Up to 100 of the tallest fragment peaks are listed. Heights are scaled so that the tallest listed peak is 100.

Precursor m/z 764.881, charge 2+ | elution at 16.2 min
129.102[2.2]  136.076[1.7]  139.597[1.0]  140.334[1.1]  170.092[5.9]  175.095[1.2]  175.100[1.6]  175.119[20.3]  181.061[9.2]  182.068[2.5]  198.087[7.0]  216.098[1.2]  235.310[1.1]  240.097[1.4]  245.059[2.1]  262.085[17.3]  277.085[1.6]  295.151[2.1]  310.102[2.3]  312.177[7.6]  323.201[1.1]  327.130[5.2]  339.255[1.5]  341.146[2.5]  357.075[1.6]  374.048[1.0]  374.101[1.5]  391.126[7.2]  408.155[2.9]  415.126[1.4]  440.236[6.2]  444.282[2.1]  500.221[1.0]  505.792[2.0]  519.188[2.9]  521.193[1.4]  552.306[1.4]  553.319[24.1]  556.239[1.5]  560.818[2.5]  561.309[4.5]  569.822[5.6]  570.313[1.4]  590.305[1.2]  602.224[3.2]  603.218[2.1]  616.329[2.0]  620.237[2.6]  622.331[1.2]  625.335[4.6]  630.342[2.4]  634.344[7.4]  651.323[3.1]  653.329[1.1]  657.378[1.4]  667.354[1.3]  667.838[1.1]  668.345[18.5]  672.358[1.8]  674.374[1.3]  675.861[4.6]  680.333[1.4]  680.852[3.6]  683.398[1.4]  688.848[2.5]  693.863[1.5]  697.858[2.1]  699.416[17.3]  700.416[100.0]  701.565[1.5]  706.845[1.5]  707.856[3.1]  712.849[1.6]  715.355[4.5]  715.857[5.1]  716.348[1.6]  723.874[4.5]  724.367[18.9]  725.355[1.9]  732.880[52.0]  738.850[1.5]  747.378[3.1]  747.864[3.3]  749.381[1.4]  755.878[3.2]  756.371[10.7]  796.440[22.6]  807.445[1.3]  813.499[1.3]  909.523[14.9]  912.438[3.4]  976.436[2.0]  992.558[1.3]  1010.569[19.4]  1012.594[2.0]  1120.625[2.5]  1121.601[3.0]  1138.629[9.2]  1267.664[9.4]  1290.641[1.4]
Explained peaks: 175.119 is y1; 198.087 is b2-CH4SO; 245.059 is b2-NH3; 262.085 is b2; 277.085 is int(M[Oxidation]E); 295.151 is y2-NH3; 312.177 is y2; 327.130 is b3-CH4SO; 374.101 is b3-NH3; 391.126 is b3; 440.236 is y3; 505.792 is y8++; 519.188 is b4; 553.319 is y4; 556.239 is b5-CH4SO; 560.818 is y9-H2O++; 561.309 is y9-NH3++; 569.822 is y9++; 602.224 is b5-H2O; 620.237 is b5; 625.335 is y10-H2O++; 634.344 is y10++; 651.323 is y5-NH3; 668.345 is y5; 675.861 is y11-CH4SO++; 707.856 is y11++; 732.880 is parent-CH4SO++; 755.878 is parent-H2O++; 756.371 is parent-NH3++; 796.440 is y6; 909.523 is y7; 912.438 is b8-CH4SO; 976.436 is b8; 992.558 is y8-H2O; 1010.569 is y8; 1120.625 is y9-H2O; 1121.601 is y9-NH3; 1138.629 is y9; 1267.664 is y10; 1290.641 is b11-CH4SO
Proposed peptide: NM[Oxidation]EQTIKDLQHR
Estimated probability: 99%
Molecular formula: C62H105N21O22S
Explained intensity: 56%
Bonds covered: 11 of 11
Residues whose order the peaks leave open: none

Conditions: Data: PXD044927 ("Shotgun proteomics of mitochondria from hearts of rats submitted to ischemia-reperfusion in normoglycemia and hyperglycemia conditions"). Source organism: Rattus norvegicus. Experimental condition: material: cardiac mitochondria; treatment: ex vivo ischemia-reperfusion; medium: hyperglycemic Krebs-Henseleit buffer. Protein cleavage by trypsin. The instrument was Q Exactive HF.